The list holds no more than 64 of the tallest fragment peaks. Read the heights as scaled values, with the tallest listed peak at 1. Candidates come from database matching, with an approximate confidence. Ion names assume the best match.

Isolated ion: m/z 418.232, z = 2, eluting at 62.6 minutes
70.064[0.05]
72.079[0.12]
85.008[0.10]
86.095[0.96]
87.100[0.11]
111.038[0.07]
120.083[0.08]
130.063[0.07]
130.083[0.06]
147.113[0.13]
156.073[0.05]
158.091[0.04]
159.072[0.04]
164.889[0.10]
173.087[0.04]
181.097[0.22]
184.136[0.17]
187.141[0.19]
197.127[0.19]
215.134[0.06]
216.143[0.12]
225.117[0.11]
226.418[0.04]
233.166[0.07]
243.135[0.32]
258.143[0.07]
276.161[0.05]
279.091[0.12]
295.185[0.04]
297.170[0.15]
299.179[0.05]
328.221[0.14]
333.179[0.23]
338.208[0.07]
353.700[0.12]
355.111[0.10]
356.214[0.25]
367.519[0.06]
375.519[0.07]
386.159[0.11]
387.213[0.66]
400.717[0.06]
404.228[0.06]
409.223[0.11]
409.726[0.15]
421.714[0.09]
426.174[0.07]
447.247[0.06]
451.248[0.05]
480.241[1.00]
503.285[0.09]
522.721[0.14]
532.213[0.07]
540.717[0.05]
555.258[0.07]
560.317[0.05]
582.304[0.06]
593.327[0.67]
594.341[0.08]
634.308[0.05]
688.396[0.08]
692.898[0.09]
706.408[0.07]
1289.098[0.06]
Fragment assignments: y4+ = 480.241, immonium L/I = 86.095, y5+ = 593.327, b2+ = 243.135, b3+ = 356.214, y3+ = 333.179, precursor-NH3++ = 409.726, y5++ = 297.170, a3+ = 328.221, y1+ = 147.113, precursor-H2O++ = 409.223, b4+ = 503.285, y6-H2O+ = 688.396, immonium F = 120.083, b3-H2O+ = 338.208, y2-H2O+ = 258.143, y6+ = 706.408, b5+ = 560.317, y2+ = 276.161
Match: (+27.99)-TLLFGEK (medium, 65%); else T(+27.99)LLFGEK (very low, 25%)
Observed mass: 834.449 Da

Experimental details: Organism: Morus alba. Recorded for this sample: material: suspension culture cells; extract: total protein, phenol extraction, tryptic digest. Protease for the digest: trypsin. The fragmentation method was CID, and the measurements were made on 6550 iFunnel Q-TOF LC/MS.